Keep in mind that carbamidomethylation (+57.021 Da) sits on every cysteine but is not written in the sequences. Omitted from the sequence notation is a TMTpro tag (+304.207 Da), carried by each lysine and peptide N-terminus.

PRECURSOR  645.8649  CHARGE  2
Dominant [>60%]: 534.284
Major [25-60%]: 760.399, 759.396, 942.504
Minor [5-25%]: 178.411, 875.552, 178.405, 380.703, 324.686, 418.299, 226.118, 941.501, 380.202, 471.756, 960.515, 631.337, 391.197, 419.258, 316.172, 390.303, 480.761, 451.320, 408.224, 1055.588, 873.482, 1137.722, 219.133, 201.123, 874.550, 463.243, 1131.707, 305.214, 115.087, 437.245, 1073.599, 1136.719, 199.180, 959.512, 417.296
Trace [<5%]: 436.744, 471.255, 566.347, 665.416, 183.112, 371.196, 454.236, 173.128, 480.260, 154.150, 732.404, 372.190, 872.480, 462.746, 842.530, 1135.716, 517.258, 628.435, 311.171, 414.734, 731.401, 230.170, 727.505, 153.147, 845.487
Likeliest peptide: NDPQLSLIS
Chance of being right: 0.99
Not ruled out: none in contention
Elemental formula: C50[13C]7H96N12[15N]2O19
Precursor error: +0.1 ppm
From protein: Signal transducing adapter molecule 1 (STAM, Q92783)
Position in protein: 121-129
Peptide ends: one end was not made by the enzyme
Stretches of unproven order: I8-S9
Assignments:
| m/z | ion |
|---|---|
| 534.284 | b2 |
| 759.396 | b4 |
| 941.501 | b6-H2O |
| 631.337 | b3 |
| 419.258 | b1 |
| 219.133 | y2 |
| 201.123 | y2-H2O |
| 305.214 | whole tag |
| 959.512 | b6 |
| 872.480 | b5 |
| 517.258 | b2-NH3 |
| 731.401 | a4 |

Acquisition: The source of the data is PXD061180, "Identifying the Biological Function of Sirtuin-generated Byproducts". This one is from Homo sapiens. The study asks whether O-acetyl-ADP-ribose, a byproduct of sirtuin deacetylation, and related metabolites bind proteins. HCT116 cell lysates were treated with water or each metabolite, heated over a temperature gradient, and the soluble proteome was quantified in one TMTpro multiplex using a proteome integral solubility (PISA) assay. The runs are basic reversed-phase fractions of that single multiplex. Sample details: strain: HCT116; material: cell lysate; extract: soluble fraction after 48-58 °C heat gradient; multiplexed treatments: water control, O-acetyl-ADP-ribose, ADP-ribose, nicotinamide, NAD, AMP (1 mM each). For digestion, trypsin was used. Instrument: Orbitrap Fusion Lumos; fragmentation: HCD.